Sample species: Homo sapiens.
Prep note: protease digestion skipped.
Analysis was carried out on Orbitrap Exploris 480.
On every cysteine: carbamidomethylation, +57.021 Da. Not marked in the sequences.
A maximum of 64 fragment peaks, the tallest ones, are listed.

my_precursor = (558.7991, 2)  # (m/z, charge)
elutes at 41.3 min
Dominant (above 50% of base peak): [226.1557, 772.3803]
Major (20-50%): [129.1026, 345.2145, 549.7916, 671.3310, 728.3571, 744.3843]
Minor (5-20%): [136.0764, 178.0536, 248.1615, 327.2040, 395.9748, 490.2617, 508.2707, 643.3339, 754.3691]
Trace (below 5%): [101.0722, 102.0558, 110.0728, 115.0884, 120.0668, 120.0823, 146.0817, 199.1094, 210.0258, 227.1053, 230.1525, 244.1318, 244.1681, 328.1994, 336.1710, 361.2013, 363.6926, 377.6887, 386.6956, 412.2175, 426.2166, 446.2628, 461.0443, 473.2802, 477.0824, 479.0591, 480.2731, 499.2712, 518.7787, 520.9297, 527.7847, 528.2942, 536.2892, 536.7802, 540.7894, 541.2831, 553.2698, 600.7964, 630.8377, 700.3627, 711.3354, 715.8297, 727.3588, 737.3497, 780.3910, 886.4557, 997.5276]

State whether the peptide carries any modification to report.
None to report.

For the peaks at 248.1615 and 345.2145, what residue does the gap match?
Subtraction gives 97.0530, which matches the residue mass of proline (P) (97.0528).

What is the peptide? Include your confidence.
* RGFFYTPKT [99%]

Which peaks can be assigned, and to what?
102.0558,y1-H2O
120.0668,y1
120.0823,immonium F
136.0764,immonium Y
199.1094,internal-TP
226.1557,internal-PK
230.1525,y2-H2O
248.1615,y2
327.2040,y3-H2O
336.1710,b5²⁺
345.2145,y3
361.2013,b3
377.6887,b6-H2O²⁺
386.6956,b6²⁺
426.2166,b7-H2O²⁺
446.2628,y4
480.2731,a4
490.2617,b4-H2O
499.2712,b8²⁺
508.2707,b4
549.7916,precursor-H2O²⁺
643.3339,a5
671.3310,b5
744.3843,a6
754.3691,b6-H2O
772.3803,b6
997.5276,b8

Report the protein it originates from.
Insulin, isoform 2 (INS-IGF2, F8WCM5), residues 46 to 54 (other genes whose proteins hold it: 1).

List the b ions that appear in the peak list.
b3, b4, b5, b6 and b8.